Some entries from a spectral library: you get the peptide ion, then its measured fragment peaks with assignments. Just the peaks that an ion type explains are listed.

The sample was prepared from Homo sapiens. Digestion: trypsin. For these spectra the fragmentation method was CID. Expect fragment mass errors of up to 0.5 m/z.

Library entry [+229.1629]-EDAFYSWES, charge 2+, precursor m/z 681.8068
217.12 (56) y2-H2O
235.09 (56) y2
403.10 (148) y3-H2O
490.13 (162) y4-H2O
491.13 (55) y4-H2O+i
508.03 (119) y4
671.24 (126) y5
672.86 (999) parent-H2O^2
692.13 (199) b4
855.35 (403) b5
856.47 (112) b5+i
924.29 (98) b6-H2O
942.34 (295) b6
943.27 (145) b6+i
1128.33 (421) b7
1129.31 (148) b7+i
P(correct): 99%

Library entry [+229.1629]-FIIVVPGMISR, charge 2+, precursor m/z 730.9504
349.23 (191) a1
377.28 (684) b1
378.21 (68) b1+i
462.26 (162) a2
490.31 (692) b2
491.30 (109) b2+i
575.38 (58) a3
603.34 (691) b3
604.36 (109) b3+i
660.28 (782) y6
661.38 (108) y6+i
702.38 (705) b4
703.39 (189) b4+i
722.08 (269) parent-H2O^2
759.39 (430) y7
760.39 (78) y7+i
801.49 (889) b5
802.53 (166) b5+i
858.48 (702) y8
859.56 (166) y8+i
955.73 (74) b7
971.58 (999) y9
972.66 (215) y9+i
1084.66 (700) y10
1085.71 (272) y10+i
1086.64 (84) b8
P(correct): 99%